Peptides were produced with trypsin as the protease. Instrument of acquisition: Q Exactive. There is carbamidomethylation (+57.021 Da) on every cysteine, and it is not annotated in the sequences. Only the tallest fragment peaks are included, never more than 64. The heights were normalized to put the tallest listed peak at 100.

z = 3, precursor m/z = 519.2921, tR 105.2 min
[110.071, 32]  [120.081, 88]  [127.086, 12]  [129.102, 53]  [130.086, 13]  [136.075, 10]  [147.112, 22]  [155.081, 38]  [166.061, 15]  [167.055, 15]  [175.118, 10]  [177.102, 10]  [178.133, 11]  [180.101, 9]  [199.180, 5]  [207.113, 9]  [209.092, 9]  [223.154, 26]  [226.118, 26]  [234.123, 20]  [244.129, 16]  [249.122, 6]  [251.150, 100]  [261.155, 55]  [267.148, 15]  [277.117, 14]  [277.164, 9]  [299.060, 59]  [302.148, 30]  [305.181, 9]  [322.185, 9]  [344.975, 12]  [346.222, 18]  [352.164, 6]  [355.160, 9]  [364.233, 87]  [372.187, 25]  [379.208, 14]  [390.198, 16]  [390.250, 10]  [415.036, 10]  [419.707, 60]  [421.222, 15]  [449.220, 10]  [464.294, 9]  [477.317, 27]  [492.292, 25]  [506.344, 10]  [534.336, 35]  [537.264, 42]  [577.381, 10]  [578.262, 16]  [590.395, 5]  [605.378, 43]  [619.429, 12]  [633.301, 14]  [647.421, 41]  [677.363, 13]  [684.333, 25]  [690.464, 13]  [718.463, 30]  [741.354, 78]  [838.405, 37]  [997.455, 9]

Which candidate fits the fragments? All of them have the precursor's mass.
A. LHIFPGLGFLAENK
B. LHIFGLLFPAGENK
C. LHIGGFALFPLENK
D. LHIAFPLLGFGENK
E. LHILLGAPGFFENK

E.

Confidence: secure, 99%
Peak labels: 251.150 [b2] | 120.081 [immonium F] | 364.233 [b3] | 741.354 [y6] | 419.707 [y7^2] | 261.155 [y2] | 129.102 [y1-H2O] | 537.264 [y4] | 647.421 [b6] | 155.081 [internal PG] | 838.405 [y7] | 110.071 [immonium H] | 302.148 [internal PGF] | 718.463 [b7] | 477.317 [b4] | 226.118 [internal GAP] | 223.154 [a2] | 684.333 [y5] | 372.187 [y3-H2O] | 147.112 [y1] | 346.222 [b3-H2O] | 578.262 [internal PGFFE] | 390.198 [y3] | 244.129 [y2-NH3] | 277.117 [internal FE] | 130.086 [y1-NH3] | 690.464 [a7] | 127.086 [internal PG-CO] | 619.429 [a6] | 449.220 [internal PGFF] | 352.164 [internal GFF] | 249.122 [internal FE-CO] | 590.395 [b5]